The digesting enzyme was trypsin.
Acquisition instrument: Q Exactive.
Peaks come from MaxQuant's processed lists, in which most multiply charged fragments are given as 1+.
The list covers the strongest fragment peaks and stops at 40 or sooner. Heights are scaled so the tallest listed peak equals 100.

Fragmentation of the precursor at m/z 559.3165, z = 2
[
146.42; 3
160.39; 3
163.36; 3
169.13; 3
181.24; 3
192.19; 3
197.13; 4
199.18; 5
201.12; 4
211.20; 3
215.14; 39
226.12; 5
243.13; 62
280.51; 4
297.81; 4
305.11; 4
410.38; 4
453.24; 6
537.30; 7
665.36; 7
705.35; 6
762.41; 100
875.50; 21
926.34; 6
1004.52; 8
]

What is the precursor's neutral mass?
M = (m/z − 1.00728) × 2 = 1116.618 Da.

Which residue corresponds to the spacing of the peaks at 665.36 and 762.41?
With a residue mass of 97.05, proline (P) matches the gap of 97.05.

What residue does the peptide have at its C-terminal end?
K, that is, lysine.

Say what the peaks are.
762.41 [y6]; 243.13 [b2]; 215.14 [a2]; 875.50 [y7]; 665.36 [y5]; 537.30 [y4]; 453.24 [int PQIN]; 226.12 [int PQ]

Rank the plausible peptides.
{"LELPQINYK": 0.99}